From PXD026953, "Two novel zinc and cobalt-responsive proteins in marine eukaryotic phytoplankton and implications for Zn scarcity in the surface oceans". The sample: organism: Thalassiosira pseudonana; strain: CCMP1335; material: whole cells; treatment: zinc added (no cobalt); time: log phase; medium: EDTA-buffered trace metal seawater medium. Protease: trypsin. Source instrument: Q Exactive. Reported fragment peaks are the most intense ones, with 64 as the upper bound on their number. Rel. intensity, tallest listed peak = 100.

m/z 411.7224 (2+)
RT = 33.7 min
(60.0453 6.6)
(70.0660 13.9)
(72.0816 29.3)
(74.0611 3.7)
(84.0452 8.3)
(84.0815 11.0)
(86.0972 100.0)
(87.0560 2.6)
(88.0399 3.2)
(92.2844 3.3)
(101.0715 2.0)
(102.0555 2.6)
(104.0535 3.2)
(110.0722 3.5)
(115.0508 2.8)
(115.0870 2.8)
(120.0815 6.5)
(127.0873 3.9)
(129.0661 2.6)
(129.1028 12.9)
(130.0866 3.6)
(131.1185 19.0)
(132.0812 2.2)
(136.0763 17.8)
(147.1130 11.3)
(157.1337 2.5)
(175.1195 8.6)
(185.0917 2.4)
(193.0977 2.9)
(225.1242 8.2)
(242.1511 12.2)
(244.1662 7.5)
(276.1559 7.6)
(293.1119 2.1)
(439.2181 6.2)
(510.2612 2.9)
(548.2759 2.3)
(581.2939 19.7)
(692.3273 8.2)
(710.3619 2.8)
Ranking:
* LQAAYEK, 99%
Mods: none; Molecular formula: C37H59N9O12; Calculated mass: 821.4283 Da; Precursor error: +2.3 ppm; Cleavages seen: 5 of 6; From protein: Thioredoxin domain-containing protein (THAPSDRAFT_37338, B8CCS4); Residues: 175-181; Precursor neutral mass: 821.430 Da
Fragment annotation: 147.1130 -> y1 | 276.1559 -> y2 | 439.2181 -> y3 | 510.2612 -> y4 | 581.2939 -> y5 | 242.1511 -> b2 | 129.1028 -> y1-H2O | 130.0866 -> y1-NH3 | 692.3273 -> y6-NH3 | 225.1242 -> b2-NH3 | 293.1119 -> internal YE | 84.0452 -> imm(E-H2O) | 84.0815 -> imm(K-NH3) | 86.0972 -> imm(L/I) | 101.0715 -> imm(Q) | 102.0555 -> imm(E) | 136.0763 -> imm(Y)